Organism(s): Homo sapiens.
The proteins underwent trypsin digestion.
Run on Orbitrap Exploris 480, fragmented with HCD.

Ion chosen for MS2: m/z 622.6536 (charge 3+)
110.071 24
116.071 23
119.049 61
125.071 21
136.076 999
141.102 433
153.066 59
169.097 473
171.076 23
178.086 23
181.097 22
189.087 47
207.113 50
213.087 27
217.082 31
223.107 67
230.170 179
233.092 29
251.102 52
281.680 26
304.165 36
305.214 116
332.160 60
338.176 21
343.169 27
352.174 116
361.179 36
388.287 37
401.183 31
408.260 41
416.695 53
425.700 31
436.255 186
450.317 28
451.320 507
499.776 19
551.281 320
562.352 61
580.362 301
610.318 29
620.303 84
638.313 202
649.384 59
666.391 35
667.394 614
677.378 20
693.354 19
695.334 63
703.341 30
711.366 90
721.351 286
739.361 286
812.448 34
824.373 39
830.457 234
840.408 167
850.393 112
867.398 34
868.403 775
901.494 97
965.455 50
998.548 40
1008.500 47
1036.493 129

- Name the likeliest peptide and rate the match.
  (tmtpro)-MDSTEPAYSEK(tmtpro) [secure, 99%]

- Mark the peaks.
    136.076 Y immonium
  141.102 internal PA-CO
  169.097 internal PA
  171.076 internal ST-H2O
  189.087 internal ST
  217.082 internal SE
  223.107 internal YS-CO
  233.092 internal YS-H2O
  251.102 internal YS
  281.680 y_2-H2O^2
  305.214 intact tag
  332.160 internal PAY
  408.260 a_1
  436.255 b_1
  451.320 y_1
  499.776 y_6^2
  551.281 b_2
  562.352 y_2-H2O
  580.362 y_2
  610.318 a_3
  620.303 b_3-H2O
  638.313 b_3
  649.384 y_3-H2O
  667.394 y_3
  711.366 a_4
  721.351 b_4-H2O
  739.361 b_4
  812.448 y_4-H2O
  830.457 y_4
  840.408 a_5
  850.393 b_5-H2O
  868.403 b_5
  901.494 y_5
  965.455 b_6
  998.548 y_6
  1008.500 a_7
  1036.493 b_7

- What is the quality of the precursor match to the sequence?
  The error is +0.9 ppm, given a calculated m/z of 622.6531.

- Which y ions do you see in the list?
  y1, y2, y3, y4, y5 and y6.

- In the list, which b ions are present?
  b1, b2, b3, b4, b5, b6 and b7.